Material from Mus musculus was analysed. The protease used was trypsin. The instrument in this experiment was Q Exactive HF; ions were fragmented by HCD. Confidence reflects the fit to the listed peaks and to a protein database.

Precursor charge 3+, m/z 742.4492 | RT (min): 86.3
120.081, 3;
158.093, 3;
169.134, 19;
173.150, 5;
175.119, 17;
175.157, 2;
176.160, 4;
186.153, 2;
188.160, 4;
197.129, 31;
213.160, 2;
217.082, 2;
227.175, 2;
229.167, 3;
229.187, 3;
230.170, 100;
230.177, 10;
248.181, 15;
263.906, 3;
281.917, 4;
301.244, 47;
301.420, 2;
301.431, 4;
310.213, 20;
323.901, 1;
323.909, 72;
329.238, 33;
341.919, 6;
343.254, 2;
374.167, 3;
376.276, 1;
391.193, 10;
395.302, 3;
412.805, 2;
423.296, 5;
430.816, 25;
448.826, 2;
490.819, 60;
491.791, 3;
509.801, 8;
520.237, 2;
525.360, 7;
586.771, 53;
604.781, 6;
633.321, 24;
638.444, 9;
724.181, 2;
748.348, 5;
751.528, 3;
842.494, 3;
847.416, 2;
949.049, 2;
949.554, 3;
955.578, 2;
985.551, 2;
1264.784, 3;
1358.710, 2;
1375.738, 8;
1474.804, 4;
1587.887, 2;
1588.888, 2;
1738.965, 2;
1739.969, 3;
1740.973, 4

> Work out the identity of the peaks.
175.12,y1 +R
391.19,y3 +SE
520.24,y4 +E
633.32,y5 +L
748.35,y6 +D
847.42,y7 +V
1375.74,y10 +GNK[TMT6plex]
1474.80,y11 +V
1587.89,y12 +L
949.05,y15^2 +PVI
329.24,b1 +[TMT6plex]-V
525.36,b3 +PV
638.44,b4 +I
751.53,b5 +L
158.09,y1-NH3
374.17,y3-NH3
1358.71,y10-NH3
301.24,a1
310.21,int. PVI
423.30,int. PVIL
230.17,intact tag
949.55,y15^2 iso1
1588.89,y12 iso1

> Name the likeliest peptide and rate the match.
[TMT6plex]-VPVILVGNK[TMT6plex]VDLESER
Estimated probability: 99%
Alternatives: none close

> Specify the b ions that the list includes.
b1, b3, b4 and b5.